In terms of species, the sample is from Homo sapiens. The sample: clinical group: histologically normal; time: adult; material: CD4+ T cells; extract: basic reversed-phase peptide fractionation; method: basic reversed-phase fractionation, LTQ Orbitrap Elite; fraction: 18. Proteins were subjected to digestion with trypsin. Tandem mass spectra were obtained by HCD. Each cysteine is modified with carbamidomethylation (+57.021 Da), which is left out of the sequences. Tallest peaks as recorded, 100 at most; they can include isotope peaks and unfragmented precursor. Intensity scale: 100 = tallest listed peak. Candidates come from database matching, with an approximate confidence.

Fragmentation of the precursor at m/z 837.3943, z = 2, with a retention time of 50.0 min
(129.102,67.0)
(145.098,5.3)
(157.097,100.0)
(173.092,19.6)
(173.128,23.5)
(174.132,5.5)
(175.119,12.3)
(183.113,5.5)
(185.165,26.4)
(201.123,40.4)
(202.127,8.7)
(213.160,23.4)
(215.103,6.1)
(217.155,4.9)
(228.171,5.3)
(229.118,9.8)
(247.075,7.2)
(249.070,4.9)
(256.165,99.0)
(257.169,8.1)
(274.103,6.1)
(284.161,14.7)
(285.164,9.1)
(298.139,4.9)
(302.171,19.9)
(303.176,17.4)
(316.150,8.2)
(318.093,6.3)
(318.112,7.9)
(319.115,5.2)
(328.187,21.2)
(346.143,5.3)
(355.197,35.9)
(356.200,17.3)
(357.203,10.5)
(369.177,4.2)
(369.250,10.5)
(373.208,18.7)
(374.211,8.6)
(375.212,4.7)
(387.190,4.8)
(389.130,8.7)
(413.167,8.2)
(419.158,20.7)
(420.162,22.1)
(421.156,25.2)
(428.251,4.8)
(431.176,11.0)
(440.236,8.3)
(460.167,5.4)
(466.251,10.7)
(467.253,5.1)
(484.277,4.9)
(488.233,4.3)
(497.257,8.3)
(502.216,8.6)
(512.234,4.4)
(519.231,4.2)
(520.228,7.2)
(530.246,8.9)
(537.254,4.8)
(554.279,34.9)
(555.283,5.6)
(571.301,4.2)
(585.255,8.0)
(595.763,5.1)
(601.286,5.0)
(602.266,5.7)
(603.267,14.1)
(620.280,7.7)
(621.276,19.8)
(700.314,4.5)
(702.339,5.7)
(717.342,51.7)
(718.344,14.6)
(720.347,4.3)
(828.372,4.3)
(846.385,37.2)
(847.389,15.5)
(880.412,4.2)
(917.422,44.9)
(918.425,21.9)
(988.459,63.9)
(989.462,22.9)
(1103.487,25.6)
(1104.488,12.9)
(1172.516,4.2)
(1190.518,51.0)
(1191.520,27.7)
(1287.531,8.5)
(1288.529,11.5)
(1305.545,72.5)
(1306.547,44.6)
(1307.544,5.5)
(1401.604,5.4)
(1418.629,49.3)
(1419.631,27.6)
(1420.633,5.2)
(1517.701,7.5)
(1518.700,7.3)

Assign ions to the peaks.
129.102: a_1 | 157.097: b_1 | 175.119: y_1 | 185.165: int(VL-CO) | 201.123: int(LD-CO) | 202.127: int(LD-CO) 13C | 213.160: int(VL) | 228.171: a_2 | 229.118: int(LD) | 256.165: b_2 | 257.169: b_2 13C | 274.103: int(SDA) | 298.139: int(LDS-H2O) | 316.150: int(LDS) | 318.093: int(DSD) | 328.187: int(VLD) | 369.250: b_3 | 389.130: int(DSDA) | 431.176: int(LDSD) | 440.236: y_3 | 484.277: b_4 | 497.257: y_4 | 537.254: y_5-NH3 | 554.279: y_5 | 555.283: y_5 13C | 595.763: y_11^2+ | 700.314: y_6-NH3 | 717.342: y_6 | 718.344: y_6 13C | 828.372: y_7-H2O | 846.385: y_7 | 847.389: y_7 13C | 917.422: y_8 | 918.425: y_8 13C | 988.459: y_9 | 989.462: y_9 13C | 1103.487: y_10 | 1104.488: y_10 13C | 1172.516: y_11-H2O | 1190.518: y_11 | 1191.520: y_11 13C | 1287.531: y_12-H2O | 1288.529: y_12-NH3 | 1305.545: y_12 | 1306.547: y_12 13C | 1307.544: y_12 13C2 | 1401.604: y_13-NH3 | 1418.629: y_13 | 1419.631: y_13 13C | 1420.633: y_13 13C2 | 1517.701: y_14 | 1518.700: y_14 13C

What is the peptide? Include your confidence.
(+43.01)-IVLDSDAAEYGGHQR (prob. 99%)

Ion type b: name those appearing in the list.
b1, b2, b3 and b4.

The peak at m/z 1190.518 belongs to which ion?
Assignment for m/z 1190.518: y_11, i.e. the last 11 residues (SDAAEYGGHQR), charge 1+.

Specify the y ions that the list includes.
y1, y3, y4, y5, y6, y7, y8, y9, y10, y11, y12, y13 and y14.